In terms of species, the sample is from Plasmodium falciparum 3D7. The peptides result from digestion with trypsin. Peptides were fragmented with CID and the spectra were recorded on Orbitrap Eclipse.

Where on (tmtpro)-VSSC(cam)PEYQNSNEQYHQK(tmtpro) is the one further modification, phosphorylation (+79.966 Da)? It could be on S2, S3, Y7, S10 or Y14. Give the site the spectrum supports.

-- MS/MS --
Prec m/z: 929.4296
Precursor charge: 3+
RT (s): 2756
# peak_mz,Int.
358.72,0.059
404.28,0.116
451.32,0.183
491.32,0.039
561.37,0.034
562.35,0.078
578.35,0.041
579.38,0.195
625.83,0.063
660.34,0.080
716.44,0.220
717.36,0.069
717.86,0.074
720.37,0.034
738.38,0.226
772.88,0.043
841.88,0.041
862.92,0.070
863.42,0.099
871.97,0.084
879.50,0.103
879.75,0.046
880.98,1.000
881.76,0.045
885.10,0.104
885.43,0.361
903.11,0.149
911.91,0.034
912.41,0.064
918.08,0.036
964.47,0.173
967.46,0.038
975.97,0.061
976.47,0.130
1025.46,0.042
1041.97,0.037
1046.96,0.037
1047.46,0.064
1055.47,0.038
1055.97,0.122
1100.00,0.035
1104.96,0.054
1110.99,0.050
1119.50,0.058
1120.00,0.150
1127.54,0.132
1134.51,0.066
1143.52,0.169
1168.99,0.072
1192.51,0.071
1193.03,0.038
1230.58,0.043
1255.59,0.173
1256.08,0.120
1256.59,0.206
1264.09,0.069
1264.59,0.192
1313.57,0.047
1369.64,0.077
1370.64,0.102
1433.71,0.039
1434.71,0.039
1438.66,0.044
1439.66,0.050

For b7 at 1127.54, b8 at 1255.59 and b9 at 1369.64, S10 gives a match and placement on Y7 gives none. Compatible with y7^2 at 625.83 and y4 at 879.50: S10. Not compatible: Y14. The fragment evidence, b4 at 738.38, b6 at 964.47 and b8 at 1255.59, agrees with S10 but not with S3. Modified at S10: (tmtpro)-VSSC(cam)PEYQNS(ph)NEQYHQK(tmtpro).

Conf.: firm
Peaks accounted for:
b4 738.38
y3 716.44
b8 M+1 1256.59
y2 579.38
y1 451.32
b6 964.47
b8 1255.59
b16-H3PO4^2 M+1 1120.00
b7 1127.54
y13-H3PO4^2 M+1 976.47
b1 404.28
y4 879.50
b9 M+1 1370.64
y11-H3PO4^2 M+1 863.42
y8-H3PO4^2 660.34
y2-NH3 562.35
b9 1369.64
y9-H3PO4^2 M+1 717.86
y11-H3PO4^2 862.92
y9-H3PO4^2 717.36
y11^2 M+1 912.41
y7^2 625.83
y13-H3PO4^2 975.97
y3^2 358.72
b16-H3PO4^2 1119.50
b10-H3PO4 M+1 1439.66
b10-H3PO4 1438.66
b3 578.35
b2 491.32
y9-H3PO4 1433.71
y9-H3PO4 M+1 1434.71
b15-H3PO4^2 1055.47
y11^2 911.91
y2-H2O 561.37
b4-H2O 720.37